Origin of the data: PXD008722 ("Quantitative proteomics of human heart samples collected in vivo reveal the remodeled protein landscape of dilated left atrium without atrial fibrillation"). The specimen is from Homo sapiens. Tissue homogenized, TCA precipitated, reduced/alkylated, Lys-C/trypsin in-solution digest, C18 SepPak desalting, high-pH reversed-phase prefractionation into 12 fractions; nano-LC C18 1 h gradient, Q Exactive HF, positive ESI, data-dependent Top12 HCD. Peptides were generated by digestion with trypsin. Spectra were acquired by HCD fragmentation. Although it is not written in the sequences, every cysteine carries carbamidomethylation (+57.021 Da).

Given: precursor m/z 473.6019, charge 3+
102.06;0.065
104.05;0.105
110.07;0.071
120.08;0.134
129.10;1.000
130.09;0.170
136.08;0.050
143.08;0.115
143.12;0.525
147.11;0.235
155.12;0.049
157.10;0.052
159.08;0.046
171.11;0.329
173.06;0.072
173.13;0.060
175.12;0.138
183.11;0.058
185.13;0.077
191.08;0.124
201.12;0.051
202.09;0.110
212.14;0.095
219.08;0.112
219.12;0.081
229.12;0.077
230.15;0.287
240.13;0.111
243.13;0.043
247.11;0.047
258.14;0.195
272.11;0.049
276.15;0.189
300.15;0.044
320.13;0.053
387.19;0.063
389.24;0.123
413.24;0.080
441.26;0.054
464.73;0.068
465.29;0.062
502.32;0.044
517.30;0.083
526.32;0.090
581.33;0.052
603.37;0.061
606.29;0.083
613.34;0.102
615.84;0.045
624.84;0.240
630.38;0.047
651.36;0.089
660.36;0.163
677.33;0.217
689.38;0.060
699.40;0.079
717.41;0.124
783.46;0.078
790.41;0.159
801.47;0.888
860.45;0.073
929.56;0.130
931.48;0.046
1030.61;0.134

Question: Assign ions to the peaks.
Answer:
102.06  imm(E)
104.05  imm(M)
129.10  y1-H2O
130.09  y1-NH3
143.12  a2
147.11  y1
159.08  int AS
171.11  b2
191.08  int SM-CO
219.08  int SM
230.15  a3
240.13  b3-H2O
243.13  int IE
258.14  b3
276.15  y2
300.15  int PTT
320.13  int SMT
389.24  y3
413.24  int PTTI
465.29  y8++
502.32  y4
526.32  int PTTII
581.33  y10++
603.37  y5
615.84  y11-H2O++
624.84  y11++
651.36  y12-H2O++
660.36  y12++
783.46  y7-H2O
801.47  y7
929.56  y8
1030.61  y9

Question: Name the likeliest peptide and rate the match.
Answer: VASMTKPTTIIEK - very strong, 99%

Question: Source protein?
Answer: Fatty acid-binding protein, heart (FABP3, P05413), residues 33 to 45.

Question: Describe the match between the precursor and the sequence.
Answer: The computed m/z is 473.6023; the error is therefore -0.8 ppm.

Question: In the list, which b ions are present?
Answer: b2 and b3.

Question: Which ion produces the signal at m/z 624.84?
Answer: m/z 624.84 is assigned as y11++, that is, the last 11 residues (SMTKPTTIIEK), charge 2+.